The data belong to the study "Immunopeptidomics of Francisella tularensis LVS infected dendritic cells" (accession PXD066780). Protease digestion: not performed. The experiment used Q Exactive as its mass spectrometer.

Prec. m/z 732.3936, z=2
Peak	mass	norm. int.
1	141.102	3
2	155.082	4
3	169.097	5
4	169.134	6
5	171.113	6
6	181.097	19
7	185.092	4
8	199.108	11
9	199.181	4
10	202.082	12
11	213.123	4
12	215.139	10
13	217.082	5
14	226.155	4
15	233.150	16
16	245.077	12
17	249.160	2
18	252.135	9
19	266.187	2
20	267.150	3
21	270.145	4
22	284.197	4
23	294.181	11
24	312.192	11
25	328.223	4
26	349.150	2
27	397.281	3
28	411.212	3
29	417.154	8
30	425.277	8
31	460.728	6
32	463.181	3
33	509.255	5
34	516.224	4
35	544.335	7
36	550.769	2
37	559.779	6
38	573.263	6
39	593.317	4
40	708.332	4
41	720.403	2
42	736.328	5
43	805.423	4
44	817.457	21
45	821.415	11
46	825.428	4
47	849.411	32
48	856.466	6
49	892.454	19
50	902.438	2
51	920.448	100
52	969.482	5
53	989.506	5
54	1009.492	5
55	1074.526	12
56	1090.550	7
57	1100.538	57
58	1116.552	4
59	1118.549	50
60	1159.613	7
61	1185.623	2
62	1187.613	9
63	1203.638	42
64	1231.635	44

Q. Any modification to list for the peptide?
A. No, none to report.

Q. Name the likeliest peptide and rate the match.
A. DEATRYLAPTILT
Confidence in the match: 0.99

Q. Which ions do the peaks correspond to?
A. 141.102 = internal AP-CO, 169.097 = internal AP, 171.113 = internal PT-CO, 181.097 = internal PT-H2O, 199.108 = internal PT, 215.139 = y2-H2O, 217.082 = a2, 233.150 = y2, 245.077 = b2, 252.135 = internal APT-H2O, 270.145 = internal APT, 294.181 = internal PTI-H2O, 312.192 = internal PTI, 328.223 = y3-H2O, 425.277 = internal PTIL, 460.728 = b8++, 509.255 = b9++, 544.335 = y5, 550.769 = b10-H2O++, 559.779 = b10++, 573.263 = b5, 708.332 = a6, 736.328 = b6, 821.415 = a7, 849.411 = b7, 892.454 = a8, 902.438 = b8-H2O, 920.448 = b8, 1090.550 = a10, 1100.538 = b10-H2O, 1118.549 = b10, 1203.638 = a11, 1231.635 = b11

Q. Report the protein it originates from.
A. Aldehyde dehydrogenase family 3 member A2 (Aldh3a2, P47740, Mus musculus), residues 307 to 319; it is shared, with other genes numbering 2.

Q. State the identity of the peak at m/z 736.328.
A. m/z 736.328 corresponds to b6, i.e. the first 6 residues (DEATRY), charge 1+.